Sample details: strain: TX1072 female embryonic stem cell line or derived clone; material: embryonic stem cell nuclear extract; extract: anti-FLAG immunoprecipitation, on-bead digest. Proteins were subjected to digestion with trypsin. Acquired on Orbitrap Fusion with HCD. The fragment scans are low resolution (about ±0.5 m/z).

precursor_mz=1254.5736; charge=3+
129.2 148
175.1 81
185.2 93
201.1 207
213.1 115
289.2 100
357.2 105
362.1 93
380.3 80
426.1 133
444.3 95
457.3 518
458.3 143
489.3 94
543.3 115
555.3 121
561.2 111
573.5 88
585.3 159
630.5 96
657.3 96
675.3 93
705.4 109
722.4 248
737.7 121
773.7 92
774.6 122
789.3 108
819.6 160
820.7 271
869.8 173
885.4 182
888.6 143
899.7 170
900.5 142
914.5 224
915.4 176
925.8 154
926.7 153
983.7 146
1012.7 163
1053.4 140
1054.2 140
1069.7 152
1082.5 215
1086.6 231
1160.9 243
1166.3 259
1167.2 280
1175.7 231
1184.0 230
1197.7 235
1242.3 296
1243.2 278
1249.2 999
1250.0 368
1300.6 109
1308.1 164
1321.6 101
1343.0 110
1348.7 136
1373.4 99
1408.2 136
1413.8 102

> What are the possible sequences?
VLYNANKNDDYDNEEILTYEEMSLYHQPANR
Match probability: 99%

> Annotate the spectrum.
175.1 is y1 | 185.2 is a2 | 213.1 is b2 | 289.2 is y2 | 457.3 is y4 | 458.3 is y4 isotope | 543.3 is b5-18 or y9^2 | 561.2 is b5 | 585.3 is y5 | 657.3 is b6-18 | 675.3 is b6 | 705.4 is y6-17 | 722.4 is y6 | 819.6 is y13^2 | 885.4 is y7 | 899.7 is b15^2 | 1012.7 is b17^2 | 1184.0 is y29^3 | 1308.1 is y21^2

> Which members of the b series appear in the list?
b2, b5, b6, b15 and b17.

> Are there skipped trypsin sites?
1; cleavage was missed after K7.

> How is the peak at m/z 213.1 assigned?
The ion b2 accounts for m/z 213.1: the first 2 residues (VL), charge 1+.

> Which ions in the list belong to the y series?
y1, y2, y4, y5, y6, y7, y13, y21 and y29.